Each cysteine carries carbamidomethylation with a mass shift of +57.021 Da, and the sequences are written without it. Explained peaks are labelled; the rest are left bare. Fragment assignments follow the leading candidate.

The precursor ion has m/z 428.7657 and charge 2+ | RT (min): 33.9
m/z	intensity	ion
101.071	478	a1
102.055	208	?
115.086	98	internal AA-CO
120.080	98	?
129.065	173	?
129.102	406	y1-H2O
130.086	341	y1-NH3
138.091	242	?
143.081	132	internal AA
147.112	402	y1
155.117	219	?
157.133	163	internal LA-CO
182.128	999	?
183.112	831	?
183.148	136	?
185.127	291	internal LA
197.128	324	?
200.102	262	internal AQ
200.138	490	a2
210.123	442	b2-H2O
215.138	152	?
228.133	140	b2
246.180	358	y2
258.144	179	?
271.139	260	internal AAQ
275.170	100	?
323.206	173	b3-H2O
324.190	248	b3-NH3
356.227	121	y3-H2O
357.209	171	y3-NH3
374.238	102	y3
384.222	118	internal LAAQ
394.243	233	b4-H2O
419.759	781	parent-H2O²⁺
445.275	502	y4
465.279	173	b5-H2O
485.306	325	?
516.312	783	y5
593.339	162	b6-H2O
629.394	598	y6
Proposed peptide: QVLAAQVK
Estimated probability: 99%
Formula: C38H69N11O11
Calculated monoisotopic mass: 855.5178 Da
Bonds covered: 6 of 7
Measured neutral mass: 855.517 Da
Residues the ladder does not order: Q1-V2

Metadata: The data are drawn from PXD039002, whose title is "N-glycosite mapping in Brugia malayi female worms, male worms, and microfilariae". Source organism: Brugia malayi. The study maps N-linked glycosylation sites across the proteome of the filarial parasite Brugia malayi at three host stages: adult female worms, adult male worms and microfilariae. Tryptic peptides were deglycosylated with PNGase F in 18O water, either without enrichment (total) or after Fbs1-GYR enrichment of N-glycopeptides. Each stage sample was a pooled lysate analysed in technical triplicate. The sample: material: microfilariae; time: microfilariae; treatment: PNGase F deglycosylation in 18O water; extract: total tryptic peptides (no enrichment). Digestion protease: trypsin. Instrument: Q Exactive, HCD.